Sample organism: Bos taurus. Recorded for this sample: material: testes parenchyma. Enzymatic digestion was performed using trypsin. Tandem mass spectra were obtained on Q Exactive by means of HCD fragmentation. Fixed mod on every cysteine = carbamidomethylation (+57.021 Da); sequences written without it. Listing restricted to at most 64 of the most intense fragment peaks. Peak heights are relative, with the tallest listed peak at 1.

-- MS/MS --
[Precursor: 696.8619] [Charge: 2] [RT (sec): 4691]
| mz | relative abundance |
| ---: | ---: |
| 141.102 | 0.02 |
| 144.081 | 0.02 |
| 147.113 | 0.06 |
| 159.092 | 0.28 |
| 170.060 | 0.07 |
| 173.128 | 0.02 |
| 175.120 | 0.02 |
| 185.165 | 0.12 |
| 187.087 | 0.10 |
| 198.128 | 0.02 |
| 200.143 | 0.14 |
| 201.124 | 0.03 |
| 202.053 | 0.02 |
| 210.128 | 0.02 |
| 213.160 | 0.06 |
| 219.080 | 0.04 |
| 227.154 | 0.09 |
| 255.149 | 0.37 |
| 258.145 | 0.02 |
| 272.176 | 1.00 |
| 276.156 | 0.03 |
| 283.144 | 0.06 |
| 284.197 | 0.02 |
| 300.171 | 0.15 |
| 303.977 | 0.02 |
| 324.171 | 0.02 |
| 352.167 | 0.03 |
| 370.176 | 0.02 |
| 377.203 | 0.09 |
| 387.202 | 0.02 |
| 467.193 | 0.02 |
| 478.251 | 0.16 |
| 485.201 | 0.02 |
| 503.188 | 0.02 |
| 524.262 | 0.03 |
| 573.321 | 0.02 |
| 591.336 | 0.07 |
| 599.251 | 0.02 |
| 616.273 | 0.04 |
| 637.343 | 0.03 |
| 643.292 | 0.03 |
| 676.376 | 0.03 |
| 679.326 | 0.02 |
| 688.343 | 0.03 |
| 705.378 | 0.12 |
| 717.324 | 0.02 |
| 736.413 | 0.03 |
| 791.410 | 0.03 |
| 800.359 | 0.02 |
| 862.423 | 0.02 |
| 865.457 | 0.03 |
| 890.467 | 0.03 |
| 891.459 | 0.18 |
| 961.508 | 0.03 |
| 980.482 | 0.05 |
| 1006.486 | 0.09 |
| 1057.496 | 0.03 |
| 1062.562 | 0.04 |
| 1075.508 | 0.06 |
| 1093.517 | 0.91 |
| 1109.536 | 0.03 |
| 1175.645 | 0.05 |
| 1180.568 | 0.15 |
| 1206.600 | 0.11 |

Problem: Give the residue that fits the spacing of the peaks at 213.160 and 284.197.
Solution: It works out to 71.037, which fits alanine (A) (residue mass 71.037).

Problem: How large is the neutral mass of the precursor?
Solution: Evaluating 2 × (m/z − 1.00728) gives 1391.709 Da.

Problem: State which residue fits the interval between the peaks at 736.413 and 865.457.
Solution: Subtraction gives 129.044, which matches the residue mass of glutamate (E) (129.043).

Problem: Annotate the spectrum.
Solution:
175.12: y1 +R
524.26: y3 +WY
637.34: y4 +L
736.41: y5 +V
865.46: y6 +E
980.48: y7 +D
1109.54: y8 +E
1180.57: y9 +A
213.16: b2 +VI
284.20: b3 +A
185.17: a2
688.34: precursor-NH3++
159.09: Imm-W

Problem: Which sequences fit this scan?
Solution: VIAEDEVLWYR (secure, 99%)